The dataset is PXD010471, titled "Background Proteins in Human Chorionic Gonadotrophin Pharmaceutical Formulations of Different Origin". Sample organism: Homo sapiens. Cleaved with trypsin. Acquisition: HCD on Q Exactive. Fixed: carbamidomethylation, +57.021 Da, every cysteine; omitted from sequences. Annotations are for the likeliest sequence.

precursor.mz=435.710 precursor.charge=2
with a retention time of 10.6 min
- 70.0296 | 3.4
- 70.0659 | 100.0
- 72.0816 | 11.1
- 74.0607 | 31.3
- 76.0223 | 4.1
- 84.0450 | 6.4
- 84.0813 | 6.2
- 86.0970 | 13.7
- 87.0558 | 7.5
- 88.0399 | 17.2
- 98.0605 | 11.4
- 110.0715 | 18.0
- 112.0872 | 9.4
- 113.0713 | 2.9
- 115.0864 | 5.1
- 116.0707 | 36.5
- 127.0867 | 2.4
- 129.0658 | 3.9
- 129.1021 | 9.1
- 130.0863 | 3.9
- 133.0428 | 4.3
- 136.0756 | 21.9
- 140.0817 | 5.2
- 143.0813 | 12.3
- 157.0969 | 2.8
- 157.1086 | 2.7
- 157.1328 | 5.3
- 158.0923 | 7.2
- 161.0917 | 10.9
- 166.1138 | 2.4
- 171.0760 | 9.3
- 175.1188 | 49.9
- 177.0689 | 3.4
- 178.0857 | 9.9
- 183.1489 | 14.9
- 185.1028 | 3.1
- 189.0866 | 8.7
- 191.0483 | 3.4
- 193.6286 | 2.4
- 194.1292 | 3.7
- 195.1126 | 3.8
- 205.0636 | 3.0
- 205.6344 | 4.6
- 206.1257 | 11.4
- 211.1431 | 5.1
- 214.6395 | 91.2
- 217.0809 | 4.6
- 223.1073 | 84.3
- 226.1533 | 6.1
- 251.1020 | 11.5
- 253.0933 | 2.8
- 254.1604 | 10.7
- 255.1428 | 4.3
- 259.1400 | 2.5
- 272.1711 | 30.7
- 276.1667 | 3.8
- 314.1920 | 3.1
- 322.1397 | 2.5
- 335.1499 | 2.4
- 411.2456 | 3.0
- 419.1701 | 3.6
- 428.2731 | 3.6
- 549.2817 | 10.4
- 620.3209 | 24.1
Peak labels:
ion	m/z
y1	175.12
y2	276.17
y4	549.28
y5	620.32
b2	251.10
b3	322.14
y1-H2O	157.11
y1-NH3	158.09
y2-NH3	259.14
y3-NH3	419.17
a2	223.11
immonium T	74.06
immonium L/I	86.10
immonium R-NH3	112.09
immonium C(cam)	133.04
immonium Y	136.08
Best candidate: SYALCTR
How sure: moderate
Observed mass: 869.405 Da